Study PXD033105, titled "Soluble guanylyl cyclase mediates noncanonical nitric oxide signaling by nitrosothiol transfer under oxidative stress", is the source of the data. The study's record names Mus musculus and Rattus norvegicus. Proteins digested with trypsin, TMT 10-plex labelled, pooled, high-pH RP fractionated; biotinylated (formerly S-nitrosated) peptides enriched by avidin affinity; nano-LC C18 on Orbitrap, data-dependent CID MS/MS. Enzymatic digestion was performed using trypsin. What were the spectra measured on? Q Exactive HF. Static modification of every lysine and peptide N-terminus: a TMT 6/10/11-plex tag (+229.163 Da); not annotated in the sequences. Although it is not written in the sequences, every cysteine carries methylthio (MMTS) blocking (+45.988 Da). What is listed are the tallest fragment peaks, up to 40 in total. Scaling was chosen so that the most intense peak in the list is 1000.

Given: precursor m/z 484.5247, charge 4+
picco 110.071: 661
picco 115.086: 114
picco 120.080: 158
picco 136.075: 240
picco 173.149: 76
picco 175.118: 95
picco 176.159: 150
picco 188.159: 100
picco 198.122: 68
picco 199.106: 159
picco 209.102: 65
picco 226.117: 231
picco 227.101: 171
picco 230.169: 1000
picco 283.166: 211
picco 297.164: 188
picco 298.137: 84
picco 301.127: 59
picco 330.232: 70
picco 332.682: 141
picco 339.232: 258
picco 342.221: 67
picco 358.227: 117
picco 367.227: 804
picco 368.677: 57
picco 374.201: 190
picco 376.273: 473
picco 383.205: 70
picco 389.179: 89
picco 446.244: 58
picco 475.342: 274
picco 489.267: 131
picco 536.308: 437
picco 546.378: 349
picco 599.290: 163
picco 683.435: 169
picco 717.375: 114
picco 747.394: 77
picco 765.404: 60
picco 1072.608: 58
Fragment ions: 376.27 y1; 475.34 y2; 546.38 y3; 683.44 y4; 342.22 y4 2+; 536.31 y7 2+; 367.23 b1; 297.16 b3 2+; 332.68 b4 2+; 765.40 b5; 383.21 b5 2+; 747.39 b5-H2O; 374.20 b5-H2O 2+; 339.23 a1; 198.12 internal-PQ-CO; 199.11 internal-PE-CO; 209.10 internal-HA; 226.12 internal-PQ; 227.10 internal-PE; 298.14 internal-PEA; 301.13 internal-YH; 389.18 internal-PQY; 110.07 H immonium; 136.08 Y immonium; 230.17 whole tag
Interpretation: HPEATVPQYHAVK
Estimated probability: 0.99
Modified residues: only the fixed ones; Elemental formula: C83[13C]8H141N21[15N]2O23; Mass error: -4.3 ppm; Matched intensity: 79%; Bond coverage: 9 of 12; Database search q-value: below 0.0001; Stretches of unproven order: P2-E3, P7-Y9